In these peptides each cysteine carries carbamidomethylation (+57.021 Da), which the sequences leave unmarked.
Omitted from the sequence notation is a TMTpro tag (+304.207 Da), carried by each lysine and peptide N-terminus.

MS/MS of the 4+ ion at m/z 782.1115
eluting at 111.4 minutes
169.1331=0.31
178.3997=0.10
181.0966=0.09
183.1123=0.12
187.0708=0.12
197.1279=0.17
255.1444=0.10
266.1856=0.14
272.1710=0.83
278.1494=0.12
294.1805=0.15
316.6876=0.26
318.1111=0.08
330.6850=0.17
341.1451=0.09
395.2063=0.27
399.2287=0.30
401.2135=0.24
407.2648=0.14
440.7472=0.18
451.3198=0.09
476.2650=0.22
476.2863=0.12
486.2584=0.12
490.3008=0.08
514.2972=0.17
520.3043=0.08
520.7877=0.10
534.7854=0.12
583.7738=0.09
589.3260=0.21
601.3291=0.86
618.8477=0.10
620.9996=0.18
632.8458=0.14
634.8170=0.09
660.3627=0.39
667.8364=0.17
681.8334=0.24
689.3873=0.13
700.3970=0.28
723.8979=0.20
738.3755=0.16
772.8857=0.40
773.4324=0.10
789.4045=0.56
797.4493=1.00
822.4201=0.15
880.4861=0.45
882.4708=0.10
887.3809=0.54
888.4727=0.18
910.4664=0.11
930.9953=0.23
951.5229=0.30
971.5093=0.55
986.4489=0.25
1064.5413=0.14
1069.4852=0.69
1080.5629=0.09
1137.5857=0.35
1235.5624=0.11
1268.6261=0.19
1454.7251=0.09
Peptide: TNS[+79.9663]AEVT[+79.9663]PPVLSVMGEAT[+79.9663]PVSIEPR
Posterior probability: 0.90
Close rivals: T[+79.9663]NSAEVT[+79.9663]PPVLSVMGEAT[+79.9663]PVSIEPR 0.05
The peaks do not settle the modification site.
Monoisotopic mass: 3124.4167 Da
Error: +0.1 ppm
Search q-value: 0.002
Protein match: Mitotic deacetylase-associated SANT domain protein (MIDEAS, Q6PJG2)
Protein positions: 698-722
Taxon: Homo sapiens
Measured neutral mass: 3124.417 Da
Matched peaks (best match):
169.1331 int(PV-CO)
187.0708 int(GE)
197.1279 int(PV)
255.1444 y2-NH3
272.1710 y2
294.1805 int(PPV)
318.1111 int(MGE)
399.2287 y7++
401.2135 y3
407.2648 int(PPVL)
440.7472 y8-H3PO4++
476.2650 y9-H3PO4++
514.2972 y4
520.3043 b2
589.3260 b3-H3PO4
601.3291 y5
634.8170 y12-H3PO4++
660.3627 b4-H3PO4
700.3970 y6
789.4045 b5-H3PO4
797.4493 y7
880.4861 y8-H3PO4
882.4708 y17-H3PO4++
887.3809 b5
888.4727 b6-H3PO4
930.9953 y18-H3PO4++
951.5229 y9-H3PO4
986.4489 b6
1069.4852 b7-H3PO4
1080.5629 y10-H3PO4
1137.5857 y11-H3PO4
1235.5624 y11
1268.6261 y12-H3PO4
1454.7251 y14-H3PO4

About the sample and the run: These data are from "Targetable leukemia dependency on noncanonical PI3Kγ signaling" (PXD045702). The material is from Homo sapiens. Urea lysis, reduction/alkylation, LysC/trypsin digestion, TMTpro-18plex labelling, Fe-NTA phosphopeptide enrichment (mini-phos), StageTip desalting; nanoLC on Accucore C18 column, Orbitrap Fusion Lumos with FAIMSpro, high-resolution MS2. Sample details: extract: phosphopeptide enrichment (Fe-NTA). The proteins were cleaved with trypsin. Mass spectrometer Orbitrap Fusion Lumos, fragmentation HCD.